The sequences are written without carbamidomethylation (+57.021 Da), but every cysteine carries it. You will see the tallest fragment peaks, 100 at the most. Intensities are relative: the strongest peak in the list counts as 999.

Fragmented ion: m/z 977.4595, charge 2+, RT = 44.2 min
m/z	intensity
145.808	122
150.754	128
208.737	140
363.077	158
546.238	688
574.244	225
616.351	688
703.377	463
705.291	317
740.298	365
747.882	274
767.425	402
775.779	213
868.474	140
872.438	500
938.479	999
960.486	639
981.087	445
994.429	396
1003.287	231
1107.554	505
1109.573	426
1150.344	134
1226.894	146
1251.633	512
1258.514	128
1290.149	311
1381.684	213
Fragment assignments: a5 at 546.24 | b5 at 574.24 | y5 at 616.35 | y6 at 703.38 | y8-NH3 at 872.44 | y9 at 960.49 | b9 at 994.43 | y10 at 1107.55
Proposed peptide: SEEDLMAAFAGESQANRK
Posterior probability: 90%
Modifications: none
Precursor mass error: +7.5 ppm
Explained intensity: 41%
Backbone bonds with an ion: 5 of 17
Protein's organism: Candidatus Lokiarchaeum
Measured neutral mass: 1952.904 Da

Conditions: Organism of origin: Candidatus Lokiarchaeum ossiferum. Enzyme: trypsin. What were the spectra measured on? timsTOF HT.